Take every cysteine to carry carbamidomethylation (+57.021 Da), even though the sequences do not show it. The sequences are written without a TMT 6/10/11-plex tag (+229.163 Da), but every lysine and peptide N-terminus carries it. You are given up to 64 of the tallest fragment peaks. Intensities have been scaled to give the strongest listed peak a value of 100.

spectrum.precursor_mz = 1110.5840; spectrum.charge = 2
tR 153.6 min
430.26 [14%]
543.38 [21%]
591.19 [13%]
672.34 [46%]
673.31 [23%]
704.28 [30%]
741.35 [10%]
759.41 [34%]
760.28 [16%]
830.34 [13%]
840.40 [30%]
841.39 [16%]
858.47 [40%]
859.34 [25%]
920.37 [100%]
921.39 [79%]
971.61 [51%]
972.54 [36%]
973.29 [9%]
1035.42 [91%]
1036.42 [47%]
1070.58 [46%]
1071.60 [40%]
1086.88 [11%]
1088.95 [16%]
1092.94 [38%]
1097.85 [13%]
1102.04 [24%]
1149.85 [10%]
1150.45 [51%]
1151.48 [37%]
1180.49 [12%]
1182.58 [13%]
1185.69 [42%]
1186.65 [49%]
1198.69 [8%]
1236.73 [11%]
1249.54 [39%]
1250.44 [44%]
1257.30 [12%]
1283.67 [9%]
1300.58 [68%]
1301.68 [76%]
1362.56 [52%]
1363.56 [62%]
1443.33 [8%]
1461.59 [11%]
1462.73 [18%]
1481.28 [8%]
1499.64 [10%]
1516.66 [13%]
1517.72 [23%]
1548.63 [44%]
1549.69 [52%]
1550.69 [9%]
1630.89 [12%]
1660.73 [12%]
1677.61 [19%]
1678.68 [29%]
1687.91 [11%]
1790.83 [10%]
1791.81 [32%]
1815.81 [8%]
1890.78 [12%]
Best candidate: TVLESVLVDDSELGGAGSSR (0.99)
PTMs: only the fixed ones | Calculated mass: 2219.1484 Da | Mass error: +2.3 ppm | Explained intensity: 64% | Backbone bonds with an ion: 11 of 19 | Protein: Prostaglandin D2 receptor 2 (PTGDR2, Q9Y5Y4) | Taxon: Homo sapiens | Neutral mass: 2219.153 Da
Assigned peaks: 920.37: y10 | 1035.42: y11 | 1300.58: b10 | 1362.56: y14 | 1549.69: y16 13C | 971.61: b7 | 1150.45: y12 | 1036.42: y11 13C | 1070.58: b8 | 672.34: b4 | 1548.63: y16 | 1185.69: b9 | 858.47: b6 | 1071.60: b8 13C | 1249.54: y13 | 1151.48: y12 13C | 972.54: b7 13C | 759.41: b5 | 704.28: y8 | 840.40: b6-H2O | 859.34: b6 13C | 673.31: b4 13C | 543.38: b3 | 1677.61: y17 | 841.39: b6-H2O 13C | 760.28: b5 13C | 430.26: b2 | 830.34: y17-H2O++ or a6 | 1516.66: b12 | 591.19: y7 | 1660.73: y17-NH3 | 1461.59: y15 | 741.35: b5-H2O | 1790.83: y18

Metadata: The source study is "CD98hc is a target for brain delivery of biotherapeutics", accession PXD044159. The material is from Homo sapiens. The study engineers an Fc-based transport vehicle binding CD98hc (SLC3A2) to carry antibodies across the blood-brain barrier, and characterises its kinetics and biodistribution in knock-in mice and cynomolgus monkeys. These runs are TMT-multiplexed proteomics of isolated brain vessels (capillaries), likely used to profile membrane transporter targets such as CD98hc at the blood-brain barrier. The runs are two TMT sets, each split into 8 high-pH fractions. Digestion of the proteins employed trypsin. Acquisition details: instrument Orbitrap Fusion, fragmentation CID. Fragment masses are of low resolution, good to about 0.5 m/z.